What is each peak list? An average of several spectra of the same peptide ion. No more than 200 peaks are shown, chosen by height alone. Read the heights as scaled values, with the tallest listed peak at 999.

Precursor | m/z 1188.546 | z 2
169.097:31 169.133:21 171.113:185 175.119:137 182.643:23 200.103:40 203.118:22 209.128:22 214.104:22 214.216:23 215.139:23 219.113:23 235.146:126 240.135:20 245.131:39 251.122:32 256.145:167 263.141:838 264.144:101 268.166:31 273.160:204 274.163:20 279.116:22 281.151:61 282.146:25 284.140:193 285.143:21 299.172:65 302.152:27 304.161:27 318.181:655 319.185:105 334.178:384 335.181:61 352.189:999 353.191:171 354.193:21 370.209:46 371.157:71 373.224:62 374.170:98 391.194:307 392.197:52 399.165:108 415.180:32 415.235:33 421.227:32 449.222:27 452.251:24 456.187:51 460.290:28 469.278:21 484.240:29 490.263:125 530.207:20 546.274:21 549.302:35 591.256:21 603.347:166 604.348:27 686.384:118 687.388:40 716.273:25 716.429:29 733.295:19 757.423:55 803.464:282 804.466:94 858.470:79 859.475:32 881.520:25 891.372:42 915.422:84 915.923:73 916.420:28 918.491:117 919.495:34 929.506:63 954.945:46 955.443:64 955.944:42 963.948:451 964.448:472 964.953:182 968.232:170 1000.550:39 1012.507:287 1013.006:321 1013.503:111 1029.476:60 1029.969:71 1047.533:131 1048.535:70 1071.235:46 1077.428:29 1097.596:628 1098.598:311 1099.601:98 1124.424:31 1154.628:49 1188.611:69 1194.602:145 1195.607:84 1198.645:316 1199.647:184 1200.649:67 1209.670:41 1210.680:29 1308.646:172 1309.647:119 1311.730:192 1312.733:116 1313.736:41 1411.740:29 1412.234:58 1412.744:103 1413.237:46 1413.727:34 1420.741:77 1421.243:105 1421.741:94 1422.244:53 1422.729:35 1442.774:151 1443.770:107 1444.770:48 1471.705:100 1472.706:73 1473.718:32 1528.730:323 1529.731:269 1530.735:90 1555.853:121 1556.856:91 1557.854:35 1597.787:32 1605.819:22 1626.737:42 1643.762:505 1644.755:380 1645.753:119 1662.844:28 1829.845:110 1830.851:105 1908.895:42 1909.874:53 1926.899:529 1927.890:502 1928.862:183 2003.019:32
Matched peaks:
b2	171.113
y1	175.119
y2	304.161
b3	318.181
b3 M+1	319.185
y3-NH3	374.170
y3	391.194
y3 M+1	392.197
int PWN[+0.9840]	399.165
int MPW	415.180
a4	421.227
b4	449.222
int PWN[+0.9840]G	456.187
y4	490.263
int MPWN[+0.9840]	530.207
b5	546.274
y5	603.347
y5 M+1	604.348
y6	716.429
y7	803.464
y7 M+1	804.466
y8	918.491
y8 M+1	919.495
y16-H2O^2+	955.443
y16-H2O^2+ M+1	955.944
y9	1047.533
y9 M+1	1048.535
y10	1194.602
y10 M+1	1195.607
y14-H2O	1626.737
y16-H2O	1909.874
Interpretation: VAFMPWN[+0.9840]GYN[+0.9840]FEDSILVSER [very strong, 99%]
Modified residues: deamidation on N7 and deamidation on N10; Bond coverage: 14 of 19; Organism: Escherichia coli

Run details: The sample was prepared from Escherichia coli. Fragmentation: HCD.